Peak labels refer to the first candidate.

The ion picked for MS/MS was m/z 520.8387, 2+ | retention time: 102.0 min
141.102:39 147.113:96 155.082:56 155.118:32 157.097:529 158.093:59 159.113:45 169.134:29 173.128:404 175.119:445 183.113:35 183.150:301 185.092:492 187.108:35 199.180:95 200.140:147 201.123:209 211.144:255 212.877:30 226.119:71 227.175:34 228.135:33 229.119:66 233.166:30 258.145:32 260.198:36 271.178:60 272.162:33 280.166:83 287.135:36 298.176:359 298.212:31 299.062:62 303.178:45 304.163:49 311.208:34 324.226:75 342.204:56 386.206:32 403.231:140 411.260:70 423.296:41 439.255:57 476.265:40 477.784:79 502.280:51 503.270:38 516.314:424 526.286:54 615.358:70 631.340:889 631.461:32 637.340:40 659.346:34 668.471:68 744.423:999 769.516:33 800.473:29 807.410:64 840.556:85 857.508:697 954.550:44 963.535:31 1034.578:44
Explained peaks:
y1	147.113
y6	668.471
y7	769.516
y8	840.556
b2	201.123
b3	272.162
b2-H2O	183.113
a2	173.128
Sequence: SLATPIIVVK
Certainty: 0.90
Modifications: none; Calculated mass: 1039.6641 Da; Precursor mass error: -1.2 ppm; Matched intensity: 11%; Bond coverage: 4 of 9; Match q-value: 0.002; Order not fixed by the main ion series: S1-L2, P5-V9
Likely also present: SPLLDIVER, 2+, precursor 521.30. Ions: y1 175.119, b2 185.092, b3 298.176, y2 304.163, y3 403.231, b4 411.260, y4 516.314, b5 526.286, y5 631.340, y6 744.423, y7 857.508

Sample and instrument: Sample source (organism): Rattus norvegicus. The enzyme used for digestion was trypsin. MS2 spectra: HCD, acquired on Q Exactive.